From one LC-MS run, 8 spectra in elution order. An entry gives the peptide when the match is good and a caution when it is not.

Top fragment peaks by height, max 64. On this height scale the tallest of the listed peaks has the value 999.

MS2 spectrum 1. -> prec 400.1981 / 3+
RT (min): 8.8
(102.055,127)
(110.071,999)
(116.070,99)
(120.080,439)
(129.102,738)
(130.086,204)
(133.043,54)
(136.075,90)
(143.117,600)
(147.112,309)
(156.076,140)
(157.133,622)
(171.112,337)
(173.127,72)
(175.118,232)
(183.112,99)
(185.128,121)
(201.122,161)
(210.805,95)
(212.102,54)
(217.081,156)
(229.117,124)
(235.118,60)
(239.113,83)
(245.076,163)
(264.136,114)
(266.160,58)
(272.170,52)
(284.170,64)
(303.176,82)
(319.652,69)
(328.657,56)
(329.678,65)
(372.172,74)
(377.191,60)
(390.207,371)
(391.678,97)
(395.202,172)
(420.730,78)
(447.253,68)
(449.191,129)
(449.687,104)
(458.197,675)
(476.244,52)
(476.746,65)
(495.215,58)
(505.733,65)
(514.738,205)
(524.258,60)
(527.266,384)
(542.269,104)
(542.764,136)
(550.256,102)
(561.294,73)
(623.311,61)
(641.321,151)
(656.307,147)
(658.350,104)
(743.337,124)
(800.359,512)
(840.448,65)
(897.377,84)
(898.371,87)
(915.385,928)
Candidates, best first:
1) VAIDGSEHSQR | 99%
Precursor mass error: -1.1 ppm | Cleavage: one end was not made by the enzyme
Peak assignments: 102.055 [E immonium]; 110.071 [H immonium]; 143.117 [a2]; 157.133 [int. AI-CO]; 171.112 [b2]; 175.118 [y1]; 185.128 [int. AI]; 201.122 [int. ID-CO]; 217.081 [int. SE]; 229.117 [int. ID]; 264.136 [y4 2+]; 303.176 [y2]; 319.652 [y5-H2O 2+]; 328.657 [y5 2+]; 372.172 [y6 2+]; 390.207 [y3]; 391.678 [y7-H2O 2+]; 449.191 [y8-H2O 2+]; 449.687 [y8-NH3 2+]; 458.197 [y8 2+]; 505.733 [y9-H2O 2+]; 514.738 [y9 2+]; 527.266 [y4]; 550.256 [y10 2+]; 656.307 [y5]; 743.337 [y6]; 800.359 [y7]; 897.377 [y8-H2O]; 915.385 [y8]

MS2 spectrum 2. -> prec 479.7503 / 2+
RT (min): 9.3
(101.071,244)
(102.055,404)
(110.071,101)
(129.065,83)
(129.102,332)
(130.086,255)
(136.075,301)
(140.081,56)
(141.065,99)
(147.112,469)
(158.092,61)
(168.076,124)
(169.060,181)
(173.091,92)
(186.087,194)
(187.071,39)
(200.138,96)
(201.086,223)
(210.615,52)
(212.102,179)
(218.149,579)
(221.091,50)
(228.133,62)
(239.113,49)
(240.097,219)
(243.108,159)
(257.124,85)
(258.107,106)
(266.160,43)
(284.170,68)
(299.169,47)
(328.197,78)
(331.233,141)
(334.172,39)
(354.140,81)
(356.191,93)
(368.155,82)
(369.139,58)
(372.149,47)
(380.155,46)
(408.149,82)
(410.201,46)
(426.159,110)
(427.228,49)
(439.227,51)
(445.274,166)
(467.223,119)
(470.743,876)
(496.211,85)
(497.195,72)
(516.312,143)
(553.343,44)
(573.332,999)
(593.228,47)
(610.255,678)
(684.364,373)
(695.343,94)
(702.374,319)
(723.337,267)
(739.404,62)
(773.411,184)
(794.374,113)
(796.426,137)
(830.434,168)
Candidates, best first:
1) QGQGE(+14.02)NLAK | 85%
2) none of these | 15%
Precursor mass error: -2.0 ppm
Peak assignments: 101.071 [a1]; 129.102 [y1-H2O]; 130.086 [y1-NH3]; 147.112 [y1]; 158.092 [a2]; 168.076 [b2-H2O]; 169.060 [b2-NH3]; 173.091 [int. GE(+14.02)-CO]; 186.087 [b2]; 200.138 [y2-H2O]; 201.086 [int. GE(+14.02)]; 218.149 [y2]; 228.133 [int. NL]; 240.097 [int. E(+14.02)N-H2O]; 243.108 [int. GQG]; 258.107 [int. E(+14.02)N]; 299.169 [int. NLA]; 331.233 [y3]; 354.140 [b4-NH3]; 445.274 [y4]; 470.743 [precursor-H2O 2+]; 496.211 [b5-H2O]; 497.195 [b5-NH3]; 610.255 [b6-H2O]; 723.337 [b7-H2O]; 773.411 [y7]; 794.374 [b8-H2O]; 830.434 [y8]

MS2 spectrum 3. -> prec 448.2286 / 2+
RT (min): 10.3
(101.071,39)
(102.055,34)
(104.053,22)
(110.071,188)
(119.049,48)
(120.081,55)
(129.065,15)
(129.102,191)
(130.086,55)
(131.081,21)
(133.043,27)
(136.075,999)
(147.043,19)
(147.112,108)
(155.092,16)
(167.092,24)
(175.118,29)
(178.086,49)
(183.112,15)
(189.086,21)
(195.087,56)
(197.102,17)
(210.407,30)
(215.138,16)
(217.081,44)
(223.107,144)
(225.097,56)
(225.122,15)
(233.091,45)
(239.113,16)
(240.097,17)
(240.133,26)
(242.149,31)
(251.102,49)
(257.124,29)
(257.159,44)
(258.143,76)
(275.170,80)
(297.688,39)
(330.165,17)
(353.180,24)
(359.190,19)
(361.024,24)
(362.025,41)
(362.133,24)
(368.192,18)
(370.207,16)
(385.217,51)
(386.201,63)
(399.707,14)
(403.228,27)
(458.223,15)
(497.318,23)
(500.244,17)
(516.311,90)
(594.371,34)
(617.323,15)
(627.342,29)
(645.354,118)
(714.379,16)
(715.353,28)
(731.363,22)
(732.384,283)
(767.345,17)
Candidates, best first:
1) YSELQQK | 99%
Precursor mass error: -2.3 ppm | Cleavage: one end was not made by the enzyme
Peak assignments: 101.071 [Q immonium]; 102.055 [E immonium]; 129.102 [y1-H2O]; 130.086 [y1-NH3]; 136.075 [Y immonium]; 147.112 [y1]; 189.086 [int. SE-CO]; 217.081 [int. SE]; 223.107 [a2]; 233.091 [b2-H2O]; 242.149 [int. LQ]; 251.102 [b2]; 257.124 [int. QQ]; 257.159 [y2-H2O]; 258.143 [y2-NH3]; 275.170 [y2]; 330.165 [int. SEL]; 362.133 [b3-H2O]; 370.207 [int. LQQ]; 385.217 [y3-H2O]; 386.201 [y3-NH3]; 403.228 [y3]; 458.223 [int. SELQ]; 516.311 [y4]; 627.342 [y5-H2O]; 645.354 [y5]; 714.379 [y6-H2O]; 715.353 [y6-NH3]; 732.384 [y6]

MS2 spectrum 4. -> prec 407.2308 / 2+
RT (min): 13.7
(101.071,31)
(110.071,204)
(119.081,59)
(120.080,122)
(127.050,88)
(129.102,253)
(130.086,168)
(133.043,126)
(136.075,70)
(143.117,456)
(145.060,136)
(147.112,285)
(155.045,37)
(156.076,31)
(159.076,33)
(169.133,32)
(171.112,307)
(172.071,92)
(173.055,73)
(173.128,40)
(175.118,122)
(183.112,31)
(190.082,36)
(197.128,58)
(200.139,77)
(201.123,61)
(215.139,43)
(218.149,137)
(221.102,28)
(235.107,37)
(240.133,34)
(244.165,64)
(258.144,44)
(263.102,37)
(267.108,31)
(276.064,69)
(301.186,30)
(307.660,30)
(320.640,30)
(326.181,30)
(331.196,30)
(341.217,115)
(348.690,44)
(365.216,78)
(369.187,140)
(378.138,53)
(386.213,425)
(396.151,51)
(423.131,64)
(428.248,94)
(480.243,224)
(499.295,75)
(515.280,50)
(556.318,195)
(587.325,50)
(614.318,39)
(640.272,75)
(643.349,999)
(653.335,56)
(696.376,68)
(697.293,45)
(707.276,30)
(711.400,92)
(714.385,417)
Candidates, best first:
1) VASGLPNR | 99%
Precursor mass error: -4.2 ppm | Cleavage: one end was not made by the enzyme
Peak assignments: 127.050 [int. SG-H2O]; 143.117 [a2]; 145.060 [int. SG]; 159.076 [int. AS]; 171.112 [b2]; 175.118 [y1]; 240.133 [b3-H2O]; 258.144 [b3]; 348.690 [y7-H2O 2+]; 369.187 [y3-NH3]; 386.213 [y3]; 428.248 [b5]; 499.295 [y4]; 556.318 [y5]; 643.349 [y6]; 696.376 [y7-H2O]; 714.385 [y7]

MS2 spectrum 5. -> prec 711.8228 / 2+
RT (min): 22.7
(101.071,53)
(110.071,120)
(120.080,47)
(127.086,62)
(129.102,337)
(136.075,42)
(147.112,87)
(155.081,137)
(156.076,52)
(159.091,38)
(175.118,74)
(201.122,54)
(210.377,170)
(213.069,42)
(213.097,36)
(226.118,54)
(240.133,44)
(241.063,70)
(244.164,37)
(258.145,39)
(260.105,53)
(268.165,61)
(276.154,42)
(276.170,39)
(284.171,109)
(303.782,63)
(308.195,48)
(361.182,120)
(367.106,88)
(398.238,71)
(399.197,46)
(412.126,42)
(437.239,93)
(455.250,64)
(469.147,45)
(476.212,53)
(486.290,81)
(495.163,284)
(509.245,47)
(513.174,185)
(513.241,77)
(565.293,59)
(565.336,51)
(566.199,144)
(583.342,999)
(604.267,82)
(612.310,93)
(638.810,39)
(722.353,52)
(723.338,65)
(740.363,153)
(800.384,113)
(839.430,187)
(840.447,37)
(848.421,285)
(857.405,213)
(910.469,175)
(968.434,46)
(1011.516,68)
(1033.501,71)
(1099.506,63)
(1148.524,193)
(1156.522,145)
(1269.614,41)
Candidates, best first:
1) C(+39.99)PGNTAVQVNDHK | 75%
2) none of these | 25%
Peak assignments: 101.071 [Q immonium]; 110.071 [H immonium]; 129.102 [y1-H2O]; 147.112 [y1]; 213.069 [a2]; 241.063 [b2]; 284.171 [y2]; 398.238 [int. AVQV]; 399.197 [y3]; 412.126 [b4]; 495.163 [b5-H2O]; 513.174 [b5]; 513.241 [y4]; 566.199 [b6-H2O]; 612.310 [y5]; 722.353 [y6-H2O]; 723.338 [y6-NH3]; 740.363 [y6]; 839.430 [y7]; 910.469 [y8]; 1011.516 [y9]

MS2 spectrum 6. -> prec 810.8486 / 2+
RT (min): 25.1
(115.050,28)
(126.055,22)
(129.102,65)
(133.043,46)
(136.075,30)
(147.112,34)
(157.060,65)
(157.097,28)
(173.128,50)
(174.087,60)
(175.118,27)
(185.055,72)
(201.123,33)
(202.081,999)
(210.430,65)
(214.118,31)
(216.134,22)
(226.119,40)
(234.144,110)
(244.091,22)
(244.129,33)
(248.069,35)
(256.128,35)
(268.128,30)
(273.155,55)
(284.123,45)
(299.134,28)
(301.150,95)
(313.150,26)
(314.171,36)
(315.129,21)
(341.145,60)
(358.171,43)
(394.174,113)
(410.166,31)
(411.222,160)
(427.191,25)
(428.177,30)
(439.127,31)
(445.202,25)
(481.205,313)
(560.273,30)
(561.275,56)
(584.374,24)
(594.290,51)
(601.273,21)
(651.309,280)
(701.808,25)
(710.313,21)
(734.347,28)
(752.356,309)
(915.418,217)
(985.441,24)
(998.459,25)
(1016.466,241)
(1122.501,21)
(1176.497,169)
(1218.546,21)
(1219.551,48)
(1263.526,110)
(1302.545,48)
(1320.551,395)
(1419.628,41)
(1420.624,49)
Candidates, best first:
1) SNVGSC(+57.02)TYTGLSC(+57.02)SK | 99%
Precursor mass error: -5.7 ppm | Cleavage: one end was not made by the enzyme
Peak assignments: 129.102 [y1-H2O]; 133.043 [C(cam) immonium]; 136.075 [Y immonium]; 147.112 [y1]; 157.097 [int. VG]; 173.128 [int. LS-CO]; 174.087 [a2]; 185.055 [b2-NH3]; 201.123 [int. LS]; 202.081 [b2]; 214.118 [int. NV]; 216.134 [y2-H2O]; 226.119 [int. VGS-H2O]; 234.144 [y2]; 244.129 [int. VGS]; 248.069 [int. SC(+57.02)]; 273.155 [a3]; 284.123 [b3-NH3]; 301.150 [b3]; 341.145 [b4-NH3]; 358.171 [b4]; 394.174 [y3]; 427.191 [b5-H2O]; 428.177 [b5-NH3]; 445.202 [b5]; 481.205 [y4]; 594.290 [y5]; 651.309 [y6]; 710.313 [y13 2+]; 734.347 [y7-H2O]; 752.356 [y7]; 915.418 [y8]; 998.459 [y9-H2O]; 1016.466 [y9]; 1176.497 [y10]; 1263.526 [y11]; 1302.545 [y12-H2O]; 1320.551 [y12]; 1419.628 [y13]; 1420.624 [y13 13C]

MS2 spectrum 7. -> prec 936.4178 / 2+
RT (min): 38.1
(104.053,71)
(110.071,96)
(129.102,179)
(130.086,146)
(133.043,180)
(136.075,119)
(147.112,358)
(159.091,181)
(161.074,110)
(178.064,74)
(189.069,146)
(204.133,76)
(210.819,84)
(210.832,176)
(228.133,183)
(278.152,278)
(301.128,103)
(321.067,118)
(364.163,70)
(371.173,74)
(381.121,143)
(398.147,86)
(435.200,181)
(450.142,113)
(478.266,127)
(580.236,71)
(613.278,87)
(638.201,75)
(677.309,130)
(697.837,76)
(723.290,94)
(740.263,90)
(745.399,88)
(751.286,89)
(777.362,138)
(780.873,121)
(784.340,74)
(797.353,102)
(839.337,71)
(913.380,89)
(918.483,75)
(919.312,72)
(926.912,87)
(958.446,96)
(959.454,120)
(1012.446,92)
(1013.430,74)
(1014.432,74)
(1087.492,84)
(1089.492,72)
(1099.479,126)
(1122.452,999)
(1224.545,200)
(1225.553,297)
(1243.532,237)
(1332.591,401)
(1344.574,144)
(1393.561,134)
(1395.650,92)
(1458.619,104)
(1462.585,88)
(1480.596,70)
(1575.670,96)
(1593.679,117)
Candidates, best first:
1) LNWNTGSSNTSFQAGC(+57.02)K | 99%
Precursor mass error: -3.1 ppm | Cleavage: one end was not made by the enzyme
Peak assignments: 129.102 [y1-H2O]; 130.086 [y1-NH3]; 133.043 [C(cam) immonium]; 147.112 [y1]; 159.091 [W immonium]; 228.133 [b2]; 364.163 [y3]; 435.200 [y4]; 797.353 [y7]; 1012.446 [y9]; 1099.479 [y10]; 1243.532 [y12]; 1344.574 [y13]; 1458.619 [y14]

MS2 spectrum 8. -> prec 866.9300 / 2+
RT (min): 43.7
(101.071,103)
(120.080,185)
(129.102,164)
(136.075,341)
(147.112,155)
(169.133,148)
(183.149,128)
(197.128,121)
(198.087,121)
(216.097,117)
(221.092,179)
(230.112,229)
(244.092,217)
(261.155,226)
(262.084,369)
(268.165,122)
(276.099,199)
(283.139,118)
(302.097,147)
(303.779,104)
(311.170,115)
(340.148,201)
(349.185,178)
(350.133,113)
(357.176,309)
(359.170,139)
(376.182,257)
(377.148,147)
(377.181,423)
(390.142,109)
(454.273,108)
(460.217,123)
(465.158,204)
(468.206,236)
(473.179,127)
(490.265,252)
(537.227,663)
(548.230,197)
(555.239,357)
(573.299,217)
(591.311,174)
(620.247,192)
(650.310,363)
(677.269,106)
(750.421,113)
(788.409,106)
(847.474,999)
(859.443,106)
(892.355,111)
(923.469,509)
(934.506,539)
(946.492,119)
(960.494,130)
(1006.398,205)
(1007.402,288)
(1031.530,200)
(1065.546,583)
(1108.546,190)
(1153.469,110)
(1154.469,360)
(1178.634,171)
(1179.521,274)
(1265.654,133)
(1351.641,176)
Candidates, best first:
1) QVEQ(-17.03)SIMSPPAQGIHK | 35%
2) none of these | 65%
Peak assignments: 101.071 [a1]; 129.102 [y1-H2O]; 147.112 [y1]; 340.148 [b3-NH3]; 357.176 [b3]; 454.273 [y4]; 468.206 [b4]; 537.227 [b5-H2O]; 555.239 [b5]; 650.310 [b6-H2O]; 750.421 [y7]; 847.474 [y8]; 934.506 [y9]; 1065.546 [y10]; 1178.634 [y11]; 1265.654 [y12]

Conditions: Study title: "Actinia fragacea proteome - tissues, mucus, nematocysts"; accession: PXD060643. Taxon: Actinia fragacea. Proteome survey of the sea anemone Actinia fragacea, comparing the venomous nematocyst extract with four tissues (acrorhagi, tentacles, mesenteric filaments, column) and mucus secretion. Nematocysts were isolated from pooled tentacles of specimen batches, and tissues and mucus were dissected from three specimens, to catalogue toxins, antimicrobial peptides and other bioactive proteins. Cleaved with trypsin. For these measurements the instrument was Q Exactive HF and fragmentation was done by HCD.